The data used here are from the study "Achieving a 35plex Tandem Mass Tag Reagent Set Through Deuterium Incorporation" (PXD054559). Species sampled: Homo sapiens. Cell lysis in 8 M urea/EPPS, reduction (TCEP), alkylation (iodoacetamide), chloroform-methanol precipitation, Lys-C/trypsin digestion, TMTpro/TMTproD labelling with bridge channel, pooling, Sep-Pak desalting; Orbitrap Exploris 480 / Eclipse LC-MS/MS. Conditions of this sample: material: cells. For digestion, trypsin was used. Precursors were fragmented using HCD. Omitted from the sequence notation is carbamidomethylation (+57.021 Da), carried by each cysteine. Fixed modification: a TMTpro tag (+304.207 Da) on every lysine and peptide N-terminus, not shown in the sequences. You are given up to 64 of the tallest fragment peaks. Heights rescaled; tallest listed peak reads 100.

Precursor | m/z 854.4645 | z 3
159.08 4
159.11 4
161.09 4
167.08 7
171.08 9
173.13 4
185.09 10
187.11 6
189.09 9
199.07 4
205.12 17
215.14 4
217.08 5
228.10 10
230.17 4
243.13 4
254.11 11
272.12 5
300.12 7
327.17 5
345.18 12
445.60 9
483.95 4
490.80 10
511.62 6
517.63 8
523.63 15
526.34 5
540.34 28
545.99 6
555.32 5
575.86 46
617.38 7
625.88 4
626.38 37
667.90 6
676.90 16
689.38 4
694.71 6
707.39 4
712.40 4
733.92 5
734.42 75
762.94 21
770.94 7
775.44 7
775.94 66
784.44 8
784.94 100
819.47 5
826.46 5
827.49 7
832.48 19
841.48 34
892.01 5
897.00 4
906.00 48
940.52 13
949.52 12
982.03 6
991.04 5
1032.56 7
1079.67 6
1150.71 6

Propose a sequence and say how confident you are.
KENVATTDTLESTTVGTSV (confidence 0.99)

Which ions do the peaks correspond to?
int GT	159.08
int ST-CO	161.09
int ST-H2O	171.08
y2-H2O	187.11
int ST	189.09
int TD-H2O	199.07
y2	205.12
int TL	215.14
int TD	217.08
int LE	243.13
y4-H2O	345.18
b3++	490.80
b4++	540.34
b5++	575.86
b6-H2O++	617.38
b6++	626.38
b7-H2O++	667.90
b7++	676.90
b8++	734.42
b9-H2O++	775.94
b9++	784.94
b10-H2O++	832.48
b10++	841.48
b11-H2O++	897.00
b11++	906.00
b12-H2O++	940.52
b12++	949.52
b13-H2O++	991.04
b4	1079.67
b5	1150.71

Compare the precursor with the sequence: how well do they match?
Calculated m/z: 854.4649; error: -0.5 ppm.